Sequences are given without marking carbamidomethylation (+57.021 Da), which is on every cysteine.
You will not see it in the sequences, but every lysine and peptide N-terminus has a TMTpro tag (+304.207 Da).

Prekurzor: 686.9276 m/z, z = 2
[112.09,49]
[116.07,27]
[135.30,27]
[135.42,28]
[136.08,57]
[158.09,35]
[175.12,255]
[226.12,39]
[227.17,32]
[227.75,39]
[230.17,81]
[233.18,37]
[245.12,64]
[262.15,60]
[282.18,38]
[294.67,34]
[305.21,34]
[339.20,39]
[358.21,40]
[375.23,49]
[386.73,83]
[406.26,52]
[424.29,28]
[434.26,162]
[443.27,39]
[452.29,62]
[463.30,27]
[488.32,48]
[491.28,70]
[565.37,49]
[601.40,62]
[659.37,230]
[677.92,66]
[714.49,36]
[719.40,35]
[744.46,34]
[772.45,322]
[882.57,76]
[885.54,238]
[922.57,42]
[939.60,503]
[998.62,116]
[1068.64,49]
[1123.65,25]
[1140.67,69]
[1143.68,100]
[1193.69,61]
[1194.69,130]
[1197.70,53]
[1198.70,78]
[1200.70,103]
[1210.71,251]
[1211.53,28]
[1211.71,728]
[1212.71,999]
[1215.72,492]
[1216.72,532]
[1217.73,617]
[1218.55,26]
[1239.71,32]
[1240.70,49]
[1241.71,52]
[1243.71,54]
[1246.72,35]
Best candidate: EGPALLLLSR
Est. probability: 99%
Alternative assignments: n/a
Monoisotopic mass: 1371.8410 Da
Explained intensity: 34%
Cleavages seen: 8 of 9
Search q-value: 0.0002
Protein: Armadillo repeat-containing protein 5 (ARMC5, Q96C12)
Species: Homo sapiens
Observed mass: 1371.841 Da
Assignments:
175.12 → y1
262.15 → y2
375.23 → y3
488.32 → y4
601.40 → y5
714.49 → y6
882.57 → y8
939.60 → y9
434.26 → b1
491.28 → b2
659.37 → b4
772.45 → b5
885.54 → b6
998.62 → b7
158.09 → y1-NH3
245.12 → y2-NH3
358.21 → y3-NH3
922.57 → y9-NH3
406.26 → a1
744.46 → a5
677.92 → precursor-H2O^2
226.12 → int(GPA)
282.18 → int(PAL)
339.20 → int(GPAL)
112.09 → imm R-NH3
305.21 → cleaved tag

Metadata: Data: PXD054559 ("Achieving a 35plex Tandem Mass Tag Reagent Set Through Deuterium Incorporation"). The biological material was derived from Homo sapiens. The protease used was trypsin. MS2 fragmentation method: HCD.